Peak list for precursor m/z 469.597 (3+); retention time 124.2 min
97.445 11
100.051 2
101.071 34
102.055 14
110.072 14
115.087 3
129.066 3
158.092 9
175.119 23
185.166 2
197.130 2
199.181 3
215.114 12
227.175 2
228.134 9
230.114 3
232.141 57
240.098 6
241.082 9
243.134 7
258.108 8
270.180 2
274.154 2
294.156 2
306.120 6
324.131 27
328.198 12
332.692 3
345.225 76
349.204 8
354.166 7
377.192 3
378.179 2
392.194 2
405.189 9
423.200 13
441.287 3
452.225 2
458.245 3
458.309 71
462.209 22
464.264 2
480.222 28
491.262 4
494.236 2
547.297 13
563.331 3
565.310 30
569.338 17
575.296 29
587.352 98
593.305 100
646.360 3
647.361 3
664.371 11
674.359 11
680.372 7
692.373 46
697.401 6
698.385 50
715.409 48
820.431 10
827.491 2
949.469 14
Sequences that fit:
  EGHVGLVQELLGR - 99%
Modified residues: none
Monoisotopic mass: 1405.7678 Da
Cleavages seen: 10 of 12
Protein match: Ankyrin-2 (Ank2, Q8C8R3)
Position in protein: 74-86
Taxon: Mus musculus
Measured neutral mass: 1405.769 Da
Residues whose order the peaks leave open: E1-H3
Explained peaks:
| m/z | ion |
|---|---|
| 101.07 | imm(Q) |
| 102.06 | a1 |
| 110.07 | imm(H) |
| 158.09 | y1-NH3 |
| 175.12 | y1 |
| 199.18 | internal LL-CO |
| 215.11 | y2-NH3 |
| 227.18 | internal LL |
| 228.13 | internal VQ |
| 230.11 | internal QE-CO |
| 232.14 | y2 |
| 240.10 | internal QE-H2O |
| 243.13 | internal EL |
| 258.11 | internal QE |
| 270.18 | internal VGL |
| 294.16 | internal GHV |
| 306.12 | b3-H2O |
| 324.13 | b3 |
| 328.20 | y3-NH3 |
| 345.23 | y3 |
| 349.20 | y6-H2O²⁺ |
| 405.19 | b4-H2O |
| 423.20 | b4 |
| 441.29 | y4-NH3 |
| 452.23 | a5 |
| 458.31 | y4 |
| 462.21 | b5-H2O |
| 480.22 | b5 |
| 565.31 | a6 |
| 569.34 | y5-H2O |
| 575.30 | b6-H2O |
| 587.35 | y5 |
| 593.31 | b6 |
| 674.36 | b7-H2O |
| 692.37 | b7 |
| 697.40 | y6-H2O |
| 698.39 | y6-NH3 |
| 715.41 | y6 |
| 820.43 | b8 |
| 949.47 | b9 |

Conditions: In terms of species, the sample is from Mus musculus. Sample details: material: whole brain lysate immunoprecipitate; treatment: anti-Gαo IP, GTPγS; dose: 100 µM nucleotide; extract: gel plug in-gel tryptic digest. Protein cleavage by trypsin. Fragmentation by HCD; spectra measured on Q Exactive Plus.